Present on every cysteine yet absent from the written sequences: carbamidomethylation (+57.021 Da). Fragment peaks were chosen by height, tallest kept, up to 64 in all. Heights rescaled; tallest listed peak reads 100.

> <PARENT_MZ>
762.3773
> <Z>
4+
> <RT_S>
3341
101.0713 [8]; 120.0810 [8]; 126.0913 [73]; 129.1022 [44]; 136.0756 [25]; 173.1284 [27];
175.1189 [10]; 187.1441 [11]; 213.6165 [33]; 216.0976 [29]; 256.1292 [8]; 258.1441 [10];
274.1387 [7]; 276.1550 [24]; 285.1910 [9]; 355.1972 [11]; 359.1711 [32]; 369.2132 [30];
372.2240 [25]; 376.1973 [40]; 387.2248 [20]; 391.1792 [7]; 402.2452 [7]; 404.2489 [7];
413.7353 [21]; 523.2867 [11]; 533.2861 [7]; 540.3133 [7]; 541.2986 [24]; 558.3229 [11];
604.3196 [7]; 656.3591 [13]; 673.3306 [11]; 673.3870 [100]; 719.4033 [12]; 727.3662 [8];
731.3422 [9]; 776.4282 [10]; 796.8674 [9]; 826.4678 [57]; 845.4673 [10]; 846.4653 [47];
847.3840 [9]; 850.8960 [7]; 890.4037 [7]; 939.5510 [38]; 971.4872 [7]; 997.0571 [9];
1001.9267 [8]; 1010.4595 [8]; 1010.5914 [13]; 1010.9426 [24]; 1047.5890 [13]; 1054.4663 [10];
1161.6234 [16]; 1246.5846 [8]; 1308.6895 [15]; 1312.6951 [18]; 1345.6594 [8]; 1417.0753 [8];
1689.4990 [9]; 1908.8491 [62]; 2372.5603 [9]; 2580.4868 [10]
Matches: {"KLEGDLK(ac)LAQESTMDVENDKQQLDEK": "90%"}
Formula: C127H212N34O50S; Theoretical neutral mass: 3045.4812 Da; Precursor error: -0.4 ppm; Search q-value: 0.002; Protein match: Myosin-1 (Myh1, Q5SX40); Location: 1061-1086; Precursor neutral mass: 3045.480 Da
Peak identities:
mz,ion
101.0713,imm Q
126.0913,imm K(ac)-NH3
129.1022,y1-H2O
258.1441,y2-H2O
276.1550,y2
391.1792,y3
413.7353,b7++
656.3591,b6
673.3306,y11++
826.4678,b7
890.4037,y15++
939.5510,b8
1010.4595,y17-NH3++
1010.5914,b9
1054.4663,y18++
1246.5846,y10
1345.6594,y11
1908.8491,y16

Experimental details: The sample was taken from Mus musculus. Recorded for this sample: genotype: PABPN1 knockdown (shRNA); extract: acetyl-lysine peptide enrichment. Digestion was done with trypsin. Spectra from Q Exactive.